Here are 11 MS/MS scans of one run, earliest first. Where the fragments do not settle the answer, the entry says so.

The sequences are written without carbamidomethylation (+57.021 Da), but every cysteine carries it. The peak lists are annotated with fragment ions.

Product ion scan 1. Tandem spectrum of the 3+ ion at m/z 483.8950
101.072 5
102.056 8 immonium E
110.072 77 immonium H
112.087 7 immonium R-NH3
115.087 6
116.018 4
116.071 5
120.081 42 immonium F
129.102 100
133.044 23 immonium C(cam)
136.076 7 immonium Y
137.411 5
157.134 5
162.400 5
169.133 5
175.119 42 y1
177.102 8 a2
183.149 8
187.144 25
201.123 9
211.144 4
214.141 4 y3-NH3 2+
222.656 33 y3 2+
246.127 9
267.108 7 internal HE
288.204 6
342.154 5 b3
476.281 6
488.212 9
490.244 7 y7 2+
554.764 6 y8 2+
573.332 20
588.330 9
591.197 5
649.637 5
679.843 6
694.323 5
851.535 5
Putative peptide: GFHEYCPDIRR, uncertain, 60%

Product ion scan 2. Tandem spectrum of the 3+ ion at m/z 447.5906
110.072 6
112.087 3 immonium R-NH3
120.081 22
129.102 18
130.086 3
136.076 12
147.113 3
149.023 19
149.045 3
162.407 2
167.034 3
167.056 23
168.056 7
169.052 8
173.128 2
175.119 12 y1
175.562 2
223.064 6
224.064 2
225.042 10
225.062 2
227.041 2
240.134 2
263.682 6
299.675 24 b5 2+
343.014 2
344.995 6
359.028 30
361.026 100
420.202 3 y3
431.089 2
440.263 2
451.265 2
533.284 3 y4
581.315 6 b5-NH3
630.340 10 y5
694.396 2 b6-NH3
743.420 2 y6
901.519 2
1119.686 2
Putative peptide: LRRGDLPLNMR, probable, 95%
Mods: none | Mass error: -0.5 ppm | Cleavages seen: 5 of 10

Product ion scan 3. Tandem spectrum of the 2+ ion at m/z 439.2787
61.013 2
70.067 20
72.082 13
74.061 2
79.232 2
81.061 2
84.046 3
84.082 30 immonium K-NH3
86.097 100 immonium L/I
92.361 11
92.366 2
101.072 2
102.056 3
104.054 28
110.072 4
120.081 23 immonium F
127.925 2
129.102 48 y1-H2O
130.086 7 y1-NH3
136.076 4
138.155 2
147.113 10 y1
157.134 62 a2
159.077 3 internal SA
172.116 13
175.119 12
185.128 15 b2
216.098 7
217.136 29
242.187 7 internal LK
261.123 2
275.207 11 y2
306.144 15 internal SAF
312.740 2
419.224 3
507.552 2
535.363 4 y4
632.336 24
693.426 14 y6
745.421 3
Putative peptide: ALSAFLKK, uncertain, 60%

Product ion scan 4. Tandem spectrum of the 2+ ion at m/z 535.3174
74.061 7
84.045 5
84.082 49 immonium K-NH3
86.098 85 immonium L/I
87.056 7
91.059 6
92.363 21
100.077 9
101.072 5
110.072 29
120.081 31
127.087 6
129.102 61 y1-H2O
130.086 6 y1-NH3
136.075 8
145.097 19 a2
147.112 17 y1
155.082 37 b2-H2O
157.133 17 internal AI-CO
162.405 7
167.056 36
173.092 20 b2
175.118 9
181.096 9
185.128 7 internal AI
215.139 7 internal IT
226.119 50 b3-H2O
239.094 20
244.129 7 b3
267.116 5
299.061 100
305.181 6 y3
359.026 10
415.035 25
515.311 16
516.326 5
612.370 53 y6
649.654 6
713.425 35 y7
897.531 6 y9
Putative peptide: ATAITPPLSAK, secure, 98%
Mods: none | Mass error: +2.2 ppm | Cleavages seen: 6 of 10

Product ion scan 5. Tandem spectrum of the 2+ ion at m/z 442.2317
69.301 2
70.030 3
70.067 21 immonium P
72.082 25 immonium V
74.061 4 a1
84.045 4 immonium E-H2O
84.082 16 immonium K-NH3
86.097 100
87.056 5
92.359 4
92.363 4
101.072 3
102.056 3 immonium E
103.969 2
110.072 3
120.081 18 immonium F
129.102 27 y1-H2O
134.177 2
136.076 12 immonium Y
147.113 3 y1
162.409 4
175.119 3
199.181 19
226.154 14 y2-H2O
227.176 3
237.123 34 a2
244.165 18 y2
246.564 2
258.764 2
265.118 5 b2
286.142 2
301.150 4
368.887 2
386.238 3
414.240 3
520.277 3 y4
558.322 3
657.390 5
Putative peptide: TYVEFPK, uncertain, 60%

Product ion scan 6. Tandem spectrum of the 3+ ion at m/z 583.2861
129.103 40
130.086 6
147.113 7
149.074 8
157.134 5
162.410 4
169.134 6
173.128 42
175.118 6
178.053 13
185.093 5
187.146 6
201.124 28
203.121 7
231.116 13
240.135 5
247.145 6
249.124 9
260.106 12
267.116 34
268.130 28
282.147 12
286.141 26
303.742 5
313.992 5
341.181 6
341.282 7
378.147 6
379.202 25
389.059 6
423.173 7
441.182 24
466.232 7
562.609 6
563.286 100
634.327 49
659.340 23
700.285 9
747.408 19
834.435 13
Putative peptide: not identified

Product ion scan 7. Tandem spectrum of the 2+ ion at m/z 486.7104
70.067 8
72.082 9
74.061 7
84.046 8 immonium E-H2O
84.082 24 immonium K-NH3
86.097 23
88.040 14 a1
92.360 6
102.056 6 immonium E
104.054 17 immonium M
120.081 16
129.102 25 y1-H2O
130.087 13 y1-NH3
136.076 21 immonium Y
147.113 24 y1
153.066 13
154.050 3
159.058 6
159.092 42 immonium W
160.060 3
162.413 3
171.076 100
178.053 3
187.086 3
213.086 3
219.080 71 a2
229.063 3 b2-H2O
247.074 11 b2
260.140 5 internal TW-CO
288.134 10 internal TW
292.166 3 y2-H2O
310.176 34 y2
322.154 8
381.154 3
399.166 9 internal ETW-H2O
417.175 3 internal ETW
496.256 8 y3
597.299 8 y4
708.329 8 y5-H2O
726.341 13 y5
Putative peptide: DMETWYK, probable, 90%
Mods: none | Mass error: +0.4 ppm | Cleavages seen: 5 of 6

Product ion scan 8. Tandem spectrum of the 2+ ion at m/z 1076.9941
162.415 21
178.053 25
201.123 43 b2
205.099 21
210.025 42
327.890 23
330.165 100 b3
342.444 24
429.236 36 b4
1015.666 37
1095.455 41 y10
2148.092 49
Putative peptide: SIEVICQEVDGEADTTMQK, uncertain, 60%

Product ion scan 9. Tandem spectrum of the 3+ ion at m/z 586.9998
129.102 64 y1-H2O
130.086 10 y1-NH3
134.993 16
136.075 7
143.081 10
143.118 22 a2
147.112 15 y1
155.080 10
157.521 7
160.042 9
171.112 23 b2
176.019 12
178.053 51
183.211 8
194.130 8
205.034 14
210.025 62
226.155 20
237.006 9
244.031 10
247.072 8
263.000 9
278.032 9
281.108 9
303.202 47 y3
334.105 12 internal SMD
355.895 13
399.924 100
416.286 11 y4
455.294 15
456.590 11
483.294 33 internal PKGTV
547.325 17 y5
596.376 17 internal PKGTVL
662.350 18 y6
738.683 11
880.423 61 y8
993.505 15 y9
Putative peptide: VAIPKGTVLSMDMLGVK, secure, 99%
Mods: none | Mass error: -0.4 ppm | Cleavages seen: 8 of 16

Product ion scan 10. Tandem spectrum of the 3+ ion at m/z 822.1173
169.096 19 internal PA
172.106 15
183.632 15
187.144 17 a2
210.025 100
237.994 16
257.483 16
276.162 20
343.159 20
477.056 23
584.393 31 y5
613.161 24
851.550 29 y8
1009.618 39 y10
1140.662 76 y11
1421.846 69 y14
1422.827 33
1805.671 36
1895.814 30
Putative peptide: ITSWAQAGLDPAIMGTGPIPAIRK, uncertain, 60%

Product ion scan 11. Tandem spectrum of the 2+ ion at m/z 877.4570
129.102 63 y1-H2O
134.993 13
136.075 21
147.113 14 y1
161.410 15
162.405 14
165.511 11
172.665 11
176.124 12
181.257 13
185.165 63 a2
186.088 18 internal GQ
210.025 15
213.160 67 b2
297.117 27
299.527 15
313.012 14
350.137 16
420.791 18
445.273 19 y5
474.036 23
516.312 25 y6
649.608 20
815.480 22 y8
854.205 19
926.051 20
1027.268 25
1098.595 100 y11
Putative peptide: IVEGQEPADLWAALGGK, probable, 90%
Mods: none | Mass error: -3.0 ppm | Cleavages seen: 6 of 16 | Source protein: Scinderin (LOC106570315, A0A1S3M4U3)

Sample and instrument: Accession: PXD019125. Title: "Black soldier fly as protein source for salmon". The sample was obtained from Salmo salar. The study tested how diets with graded levels of black soldier fly larvae meal or paste, replacing part of the protein of a fishmeal and plant protein control diet, affect gut health, immune response and the skin mucus proteome of pre-smolt Atlantic salmon. Seven diets (two controls, three larvae meal levels, two larvae paste levels) were fed to triplicate tanks for seven weeks, and skin mucus from three fish per diet was analysed by label-free proteomics. Skin mucus soluble protein (20 µg in PBS, pH 8 with ammonium bicarbonate) digested with trypsin overnight; nanoLC (Ultimate 3000) coupled to Q Exactive LC-MS/MS; MaxQuant label-free (MaxLFQ) quantification against salmon proteome. Recorded for this sample: material: skin mucus; time: 7 weeks of feeding. Proteolytic enzyme: trypsin. Fragment spectra were generated by HCD and measured on Q Exactive.